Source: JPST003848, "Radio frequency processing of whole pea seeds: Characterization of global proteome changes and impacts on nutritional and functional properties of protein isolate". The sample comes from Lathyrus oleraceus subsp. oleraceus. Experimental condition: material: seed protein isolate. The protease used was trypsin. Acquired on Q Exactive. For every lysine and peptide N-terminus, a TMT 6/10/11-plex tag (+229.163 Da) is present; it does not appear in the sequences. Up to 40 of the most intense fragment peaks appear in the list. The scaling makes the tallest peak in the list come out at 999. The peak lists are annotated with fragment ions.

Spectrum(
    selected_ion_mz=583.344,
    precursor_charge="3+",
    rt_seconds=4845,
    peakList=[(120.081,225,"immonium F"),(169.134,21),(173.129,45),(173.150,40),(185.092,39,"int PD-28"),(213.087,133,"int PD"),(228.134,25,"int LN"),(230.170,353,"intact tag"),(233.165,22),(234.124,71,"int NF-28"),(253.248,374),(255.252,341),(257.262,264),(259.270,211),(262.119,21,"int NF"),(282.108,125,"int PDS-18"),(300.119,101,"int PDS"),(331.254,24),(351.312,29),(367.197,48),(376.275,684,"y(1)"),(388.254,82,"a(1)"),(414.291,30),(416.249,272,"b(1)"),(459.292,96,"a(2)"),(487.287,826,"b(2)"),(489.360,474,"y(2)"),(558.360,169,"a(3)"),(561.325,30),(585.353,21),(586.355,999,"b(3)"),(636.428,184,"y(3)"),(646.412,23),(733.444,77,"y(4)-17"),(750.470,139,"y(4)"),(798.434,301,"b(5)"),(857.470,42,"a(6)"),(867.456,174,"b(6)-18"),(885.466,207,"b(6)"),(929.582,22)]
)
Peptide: WAVPDSLNFLK, near certain
Chemical formula: C78[13C]8H132N16[15N]2O20; Share of listed intensity explained: 79%; Protein: Glutathione S-transferase dhar3 (KIW84_053562, A0A9D4WTA4); Position in protein: 222-232; Order not fixed by the main ion series: P4-D5